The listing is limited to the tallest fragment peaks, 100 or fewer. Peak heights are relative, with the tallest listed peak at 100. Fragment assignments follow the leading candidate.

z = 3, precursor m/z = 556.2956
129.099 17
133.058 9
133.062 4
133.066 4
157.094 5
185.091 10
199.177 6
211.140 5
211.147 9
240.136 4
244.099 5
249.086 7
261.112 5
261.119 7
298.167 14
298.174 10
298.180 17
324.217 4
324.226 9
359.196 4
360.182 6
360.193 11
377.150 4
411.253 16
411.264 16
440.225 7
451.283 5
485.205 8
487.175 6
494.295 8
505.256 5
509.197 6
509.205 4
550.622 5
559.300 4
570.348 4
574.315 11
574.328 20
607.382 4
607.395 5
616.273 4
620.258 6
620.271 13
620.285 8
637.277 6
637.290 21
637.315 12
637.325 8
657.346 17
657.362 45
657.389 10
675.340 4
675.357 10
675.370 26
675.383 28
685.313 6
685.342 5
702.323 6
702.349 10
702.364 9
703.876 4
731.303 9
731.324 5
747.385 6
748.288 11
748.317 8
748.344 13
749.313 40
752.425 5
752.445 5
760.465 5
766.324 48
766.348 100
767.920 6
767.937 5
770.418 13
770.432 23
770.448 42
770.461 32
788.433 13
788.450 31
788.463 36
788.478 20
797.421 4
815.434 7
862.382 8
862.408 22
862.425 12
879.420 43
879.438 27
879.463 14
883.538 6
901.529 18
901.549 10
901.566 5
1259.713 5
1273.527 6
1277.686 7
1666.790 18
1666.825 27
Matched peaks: 766.348: y_6, 657.362: b_6-H2O, 879.420: y_7, 770.448: b_7-H2O, 749.313: y_6-NH3, 788.450: b_7, 675.370: b_6, 862.408: y_7-NH3, 637.290: y_5, 574.328: b_5, 411.264: b_4, 620.271: y_5-NH3, 901.549: b_8, 702.349: y_6-CH4SO, 185.091: b_2, 298.174: b_3, 211.147: internal PL, 324.226: internal PLL, 620.285: y_10-NH3²⁺, 748.317: y_6-H2O, 261.119: y_2, 249.086: internal TM[Oxidation], 815.434: y_7-CH4SO, 440.225: y_7²⁺, 767.920: b_13²⁺, 883.538: b_8-H2O, 760.465: a_7, 685.342: y_11²⁺, 244.099: y_2-NH3, 550.622: precursor-NH3³⁺, 157.094: a_2, 1259.713: b_11, 509.205: y_4, 377.150: internal TM[Oxidation]Q, 359.196: internal EKT, 703.876: b_12²⁺, 133.062: y_1
Candidate peptides: {"SPLLYTLIEKTM[Oxidation]QN": "near certain, 98%"}
Calculated mass: 1665.8648 Da
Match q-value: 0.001
Protein match: Transferrin receptor protein 1 (TFRC, P02786)
Protein's organism: Homo sapiens
Precursor neutral mass: 1665.865 Da
Residues whose order the peaks leave open: S1-P2

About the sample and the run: Sample organism: Homo sapiens. Sample details: run type: fraction series; strain: IHW09013; material: HLA-homozygous B lymphoblastoid cells; medium: RPMI with 15% fetal bovine serum and sodium pyruvate; extract: HLA-DQ-bound peptides (SPVL3 antibody affinity eluate); fraction: RP-HPLC fraction 28. Undigested sample; no protease applied. Acquired on TripleTOF 5600.